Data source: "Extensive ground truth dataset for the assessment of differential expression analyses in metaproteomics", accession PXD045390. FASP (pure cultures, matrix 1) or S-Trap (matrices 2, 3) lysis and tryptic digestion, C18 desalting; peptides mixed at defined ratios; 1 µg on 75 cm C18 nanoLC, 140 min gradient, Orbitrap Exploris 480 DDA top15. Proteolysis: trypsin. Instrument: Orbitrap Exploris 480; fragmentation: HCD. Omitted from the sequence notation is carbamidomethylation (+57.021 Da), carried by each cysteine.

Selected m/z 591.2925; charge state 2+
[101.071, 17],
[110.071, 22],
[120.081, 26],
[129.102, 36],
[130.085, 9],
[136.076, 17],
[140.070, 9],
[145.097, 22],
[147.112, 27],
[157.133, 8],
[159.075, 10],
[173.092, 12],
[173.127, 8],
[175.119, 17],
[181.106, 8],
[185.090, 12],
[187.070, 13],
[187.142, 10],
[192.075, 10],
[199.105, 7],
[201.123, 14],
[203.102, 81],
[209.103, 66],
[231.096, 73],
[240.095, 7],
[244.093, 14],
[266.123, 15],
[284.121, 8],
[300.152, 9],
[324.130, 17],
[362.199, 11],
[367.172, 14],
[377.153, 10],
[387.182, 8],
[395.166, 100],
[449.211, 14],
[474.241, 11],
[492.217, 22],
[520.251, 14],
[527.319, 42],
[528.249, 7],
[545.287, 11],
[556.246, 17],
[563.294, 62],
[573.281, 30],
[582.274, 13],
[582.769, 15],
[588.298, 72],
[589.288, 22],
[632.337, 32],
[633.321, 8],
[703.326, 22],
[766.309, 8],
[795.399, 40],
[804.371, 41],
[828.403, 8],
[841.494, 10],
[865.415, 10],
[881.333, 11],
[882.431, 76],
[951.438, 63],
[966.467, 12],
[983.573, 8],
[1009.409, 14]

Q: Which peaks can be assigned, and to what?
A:
mz,ion
129.102,y1-H2O
130.085,y1-NH3
136.076,immonium Y
147.112,y1
159.075,a2
187.070,b2
300.152,b3
387.182,b4
582.769,precursor-NH3++
632.337,y6
795.399,y7
865.415,y8-NH3
882.431,y8

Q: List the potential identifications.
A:
1) ADISYSNANVK (0.99)

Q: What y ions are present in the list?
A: y1, y6, y7 and y8.

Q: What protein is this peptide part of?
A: Transketolase (RL2718, Q1MFR6, Rhizobium johnstonii), residues 98 to 108 (not unique: other genes encoding it, 15).

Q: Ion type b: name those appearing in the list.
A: b2, b3 and b4.